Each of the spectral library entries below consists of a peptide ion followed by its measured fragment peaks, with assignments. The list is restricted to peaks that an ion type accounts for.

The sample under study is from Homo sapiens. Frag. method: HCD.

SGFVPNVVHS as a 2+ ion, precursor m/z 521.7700
110.072 8 immonium H
117.066 2 a2
120.081 100 immonium F
145.061 4 b2
205.098 2 int(GF)
212.103 12 int(PN)
225.099 9 y2-H2O
237.135 5 int(VH)
243.109 37 y2
292.130 83 b3
311.172 28 int(VPN)
324.167 3 y3-H2O
326.675 17 y6^2
342.178 10 y3
363.203 9 a4
376.208 2 y7^2
391.198 3 b4
410.241 17 int(VPNV)
441.247 4 y4
547.300 19 int(PNVVH)
555.290 5 y5
634.332 7 y6-H2O
652.342 75 y6
751.411 8 y7
Probability correct: 99%

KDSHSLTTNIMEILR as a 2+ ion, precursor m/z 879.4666
102.055 15 immonium E
110.072 49 immonium H
175.119 50 y1
201.123 19 int(SL)
225.098 47 int(SH)
226.118 16 b2-H2O
401.287 18 y3
440.225 15 a4
468.220 57 b4
555.251 18 b5
661.371 23 y5
668.337 26 b6
714.388 24 y12^2
748.898 16 y13-H2O^2
757.904 43 y13^2
815.417 16 y14^2
870.459 92 parent-H2O^2
888.495 20 y7
989.545 46 y8
1090.592 82 y9
1203.676 55 y10
1290.709 100 y11
Probability correct: 99%

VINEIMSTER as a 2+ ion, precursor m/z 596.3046
158.093 3 y1-NH3
175.119 17 y1
185.165 84 a2
213.160 21 b2
216.098 6 int(NE-CO)
226.082 17 int(NE-H2O)
228.134 4 int(IN)
244.092 27 int(NE)
327.203 8 b3
357.177 20 int(INE)
405.209 5 y3
492.243 39 y4
623.282 85 y5
736.365 57 y6
865.404 15 y7
962.427 6 y8-NH3
979.449 100 y8
Probability correct: 99%